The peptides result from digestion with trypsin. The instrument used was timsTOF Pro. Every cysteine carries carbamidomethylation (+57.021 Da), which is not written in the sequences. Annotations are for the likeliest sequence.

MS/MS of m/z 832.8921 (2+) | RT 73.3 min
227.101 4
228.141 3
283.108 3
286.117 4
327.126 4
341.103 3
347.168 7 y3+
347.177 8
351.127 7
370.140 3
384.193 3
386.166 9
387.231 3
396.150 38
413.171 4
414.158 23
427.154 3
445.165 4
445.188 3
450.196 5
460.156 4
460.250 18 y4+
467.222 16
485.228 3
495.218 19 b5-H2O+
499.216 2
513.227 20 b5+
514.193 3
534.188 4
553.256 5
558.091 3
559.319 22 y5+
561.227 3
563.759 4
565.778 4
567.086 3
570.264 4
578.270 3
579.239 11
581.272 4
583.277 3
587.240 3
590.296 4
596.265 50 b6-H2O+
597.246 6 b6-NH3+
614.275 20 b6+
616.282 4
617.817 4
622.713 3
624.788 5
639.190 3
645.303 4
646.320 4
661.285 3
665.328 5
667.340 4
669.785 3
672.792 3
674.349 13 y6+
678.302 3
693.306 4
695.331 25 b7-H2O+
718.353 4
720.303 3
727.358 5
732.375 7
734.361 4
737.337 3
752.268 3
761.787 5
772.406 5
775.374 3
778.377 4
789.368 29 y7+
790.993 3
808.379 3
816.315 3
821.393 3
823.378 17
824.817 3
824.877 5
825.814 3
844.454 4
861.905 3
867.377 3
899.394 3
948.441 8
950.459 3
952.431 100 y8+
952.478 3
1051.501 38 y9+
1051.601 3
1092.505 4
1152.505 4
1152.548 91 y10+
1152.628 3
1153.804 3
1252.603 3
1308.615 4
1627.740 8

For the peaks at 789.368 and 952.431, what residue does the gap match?
Here the gap is 163.063, a match for tyrosine (Y) with its residue mass of 163.063.

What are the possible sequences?
- [Gln->pyro-Glu]-QSGEKTVYDDVLDGR, confident, 99%

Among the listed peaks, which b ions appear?
b5 and b6.

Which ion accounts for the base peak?
For m/z 952.431, the assignment is y8+: the last 8 residues (YDDVLDGR), charge 1+.